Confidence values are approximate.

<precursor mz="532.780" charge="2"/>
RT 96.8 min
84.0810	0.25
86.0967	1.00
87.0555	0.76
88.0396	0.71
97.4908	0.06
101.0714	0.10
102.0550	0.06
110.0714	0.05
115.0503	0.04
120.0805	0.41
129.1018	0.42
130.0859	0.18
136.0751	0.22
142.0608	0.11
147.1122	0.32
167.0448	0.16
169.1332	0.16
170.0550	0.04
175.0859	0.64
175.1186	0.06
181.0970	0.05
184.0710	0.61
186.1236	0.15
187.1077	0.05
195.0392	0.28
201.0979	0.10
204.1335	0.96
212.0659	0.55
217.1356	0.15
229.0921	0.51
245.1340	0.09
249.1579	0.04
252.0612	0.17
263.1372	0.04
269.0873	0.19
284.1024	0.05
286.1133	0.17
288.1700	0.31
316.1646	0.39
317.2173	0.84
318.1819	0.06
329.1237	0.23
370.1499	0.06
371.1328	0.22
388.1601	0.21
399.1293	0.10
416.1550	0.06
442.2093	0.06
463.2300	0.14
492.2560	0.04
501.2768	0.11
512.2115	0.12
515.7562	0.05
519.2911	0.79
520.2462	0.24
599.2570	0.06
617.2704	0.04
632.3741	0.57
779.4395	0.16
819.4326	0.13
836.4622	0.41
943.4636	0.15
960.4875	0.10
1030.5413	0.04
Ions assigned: 84.0810 (imm(K-NH3)) | 86.0967 (imm(L/I)) | 87.0555 (a1) | 120.0805 (imm(F)) | 129.1018 (y1-H2O) | 130.0859 (y1-NH3) | 147.1122 (y1) | 186.1236 (y2-H2O) | 187.1077 (y2-NH3) | 201.0979 (a2) | 204.1335 (y2) | 212.0659 (b2-NH3) | 229.0921 (b2) | 269.0873 (b3-NH3) | 286.1133 (b3) | 288.1700 (internal IW(ox)-CO) | 316.1646 (internal IW(ox)) | 317.2173 (y3) | 318.1819 (internal GFI) | 416.1550 (b4-NH3) | 463.2300 (internal FIW(ox)) | 501.2768 (y4-H2O) | 519.2911 (y4) | 632.3741 (y5) | 779.4395 (y6) | 819.4326 (y7-NH3) | 836.4622 (y7)
Suggested sequence: NNGFIW(ox)IGK [0.90]
Mods: oxidation on W6; Calculated mass: 1063.5451 Da; Share of listed intensity explained: 64%; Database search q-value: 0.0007; Source protein: Scinderin (Scin, Q60604); Position in protein: 548-556; Taxon: Mus musculus; Order not fixed by the main ion series: none

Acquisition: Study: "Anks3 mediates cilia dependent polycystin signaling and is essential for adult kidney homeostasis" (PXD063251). Sample: Mus musculus. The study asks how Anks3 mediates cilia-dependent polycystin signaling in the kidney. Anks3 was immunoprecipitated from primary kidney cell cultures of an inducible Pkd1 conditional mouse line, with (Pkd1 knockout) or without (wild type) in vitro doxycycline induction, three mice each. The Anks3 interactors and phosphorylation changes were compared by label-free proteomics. Experimental condition: strain: Pkd1 flox/flox; Pax8rtTA; TetOCre; material: primary kidney cell culture; extract: anti-Anks3 immunoprecipitate, 75 kDa gel band. For digestion, trypsin was used. The mass spectrometer used for acquisition was Q Exactive Plus.